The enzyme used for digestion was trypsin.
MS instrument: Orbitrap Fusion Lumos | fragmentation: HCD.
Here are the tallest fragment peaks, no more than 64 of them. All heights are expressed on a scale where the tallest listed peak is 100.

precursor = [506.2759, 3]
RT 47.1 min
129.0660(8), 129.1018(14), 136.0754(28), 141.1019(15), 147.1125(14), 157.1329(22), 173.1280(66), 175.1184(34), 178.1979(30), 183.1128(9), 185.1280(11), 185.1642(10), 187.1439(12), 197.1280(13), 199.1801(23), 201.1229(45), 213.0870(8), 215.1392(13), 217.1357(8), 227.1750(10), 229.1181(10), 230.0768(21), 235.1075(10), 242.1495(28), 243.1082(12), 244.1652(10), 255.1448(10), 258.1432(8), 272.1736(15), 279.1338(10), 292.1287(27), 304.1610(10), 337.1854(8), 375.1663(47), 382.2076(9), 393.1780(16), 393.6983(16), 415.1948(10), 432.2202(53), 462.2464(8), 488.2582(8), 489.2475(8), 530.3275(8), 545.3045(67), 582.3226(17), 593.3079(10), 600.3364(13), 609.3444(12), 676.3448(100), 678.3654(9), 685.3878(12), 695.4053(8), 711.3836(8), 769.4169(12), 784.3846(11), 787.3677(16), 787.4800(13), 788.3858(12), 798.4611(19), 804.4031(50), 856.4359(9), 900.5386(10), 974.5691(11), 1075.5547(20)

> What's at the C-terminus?
Arginine, written R.

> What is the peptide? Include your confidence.
SLLQGTIQMIQER (0.99)

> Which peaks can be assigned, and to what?
a2 173.1280, y1 175.1184, b2-H2O 183.1128, internal TI-CO 187.1439, internal TI-H2O 197.1280, internal LL-CO 199.1801, b2 201.1229, internal TI 215.1392, internal LL 227.1750, internal LQ 242.1495, y2 304.1610, y6-H2O^2 393.6983, y3-NH3 415.1948, y3 432.2202, y4 545.3045, b6-H2O 582.3226, y10-H2O^2 593.3079, b6 600.3364, y5 676.3448, b7-H2O 695.4053, y6 804.4031, y9 1075.5547

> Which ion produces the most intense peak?
For m/z 676.3448, the assignment is y5: the last 5 residues (MIQER), charge 1+.

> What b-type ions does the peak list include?
b2 and b6.